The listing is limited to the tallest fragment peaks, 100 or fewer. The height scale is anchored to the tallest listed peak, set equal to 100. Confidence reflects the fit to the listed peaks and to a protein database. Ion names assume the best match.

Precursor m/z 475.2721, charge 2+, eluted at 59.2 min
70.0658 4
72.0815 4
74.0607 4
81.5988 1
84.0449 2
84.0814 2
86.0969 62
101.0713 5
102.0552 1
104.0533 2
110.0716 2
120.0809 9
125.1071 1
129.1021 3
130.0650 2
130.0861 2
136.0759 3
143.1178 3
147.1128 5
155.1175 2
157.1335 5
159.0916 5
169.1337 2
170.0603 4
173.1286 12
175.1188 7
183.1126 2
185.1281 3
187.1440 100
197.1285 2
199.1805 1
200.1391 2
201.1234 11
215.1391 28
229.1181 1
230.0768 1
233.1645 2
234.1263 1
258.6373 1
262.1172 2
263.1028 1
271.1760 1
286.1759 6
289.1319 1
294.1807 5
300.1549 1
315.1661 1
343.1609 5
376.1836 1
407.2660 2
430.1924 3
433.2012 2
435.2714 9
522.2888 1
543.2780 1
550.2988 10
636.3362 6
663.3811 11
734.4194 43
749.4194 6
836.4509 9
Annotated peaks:
immonium L/I 86.10
a2 173.13
b2 201.12
y7 836.45
immonium F 120.08
y5 636.34
y6 749.42
IND internal 343.16
y2 294.18
y1 147.11
y1-18 129.10
SIND internal 430.19
immonium K-17 84.08
y3 407.27
y1-17 130.09
b2-18 183.11
y4 522.29
b5 543.28
DIF internal 376.18
SIN internal 315.17
ID: LSINDIFK
Probability correct: 0.99
Precursor error: +1.7 ppm
Bonds covered: 7 of 7
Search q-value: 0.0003
Neutral mass: 948.530 Da
Order not fixed by the main ion series: none
Another precursor seems to contribute: TLALDFLR (2+), giving y1 175.12, b2 215.14, b3 286.18, y3 435.27, y4 550.30, y5 663.38, y6 734.42

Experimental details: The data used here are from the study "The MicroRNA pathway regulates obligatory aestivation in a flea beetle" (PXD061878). This sample is of Psylliodes chrysocephalus origin. Sample conditions: material: whole body, adult females (pool of 4). Cleaved with trypsin. Recorded with HCD fragmentation (instrument: Q Exactive).